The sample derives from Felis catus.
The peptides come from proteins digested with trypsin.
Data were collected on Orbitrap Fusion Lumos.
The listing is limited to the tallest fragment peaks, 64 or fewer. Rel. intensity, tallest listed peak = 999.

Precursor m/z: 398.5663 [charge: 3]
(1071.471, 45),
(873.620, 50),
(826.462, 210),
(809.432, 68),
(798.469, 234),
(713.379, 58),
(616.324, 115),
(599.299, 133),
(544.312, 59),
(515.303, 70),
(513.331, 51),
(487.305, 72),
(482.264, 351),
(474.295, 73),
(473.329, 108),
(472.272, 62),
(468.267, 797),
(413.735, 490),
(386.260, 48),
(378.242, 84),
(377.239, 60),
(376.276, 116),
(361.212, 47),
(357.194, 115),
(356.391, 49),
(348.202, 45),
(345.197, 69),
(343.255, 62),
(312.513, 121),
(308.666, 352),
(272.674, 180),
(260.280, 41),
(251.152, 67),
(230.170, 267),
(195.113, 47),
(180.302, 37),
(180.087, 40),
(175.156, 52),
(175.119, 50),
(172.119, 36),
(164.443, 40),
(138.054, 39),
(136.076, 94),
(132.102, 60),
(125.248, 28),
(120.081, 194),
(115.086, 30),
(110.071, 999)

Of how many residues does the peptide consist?
Length: 8 residues.

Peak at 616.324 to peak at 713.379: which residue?
The two peaks differ by 97.055; this matches proline (P), residue mass 97.053.

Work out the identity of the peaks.
- 132.10: y1
- 345.20: b1
- 251.15: b2++
- 616.32: b3
- 308.67: b3++
- 713.38: b4
- 357.19: b4++
- 826.46: b5
- 413.74: b5++
- 482.26: b6++
- 599.30: b3-NH3
- 809.43: b5-NH3
- 798.47: a5
- 348.20: int PLH
- 110.07: immonium H
- 230.17: intact tag

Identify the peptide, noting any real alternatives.
[TMT6plex]-DRDPLHVI (99%)

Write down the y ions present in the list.
y1.

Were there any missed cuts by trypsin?
1 missed: after R2.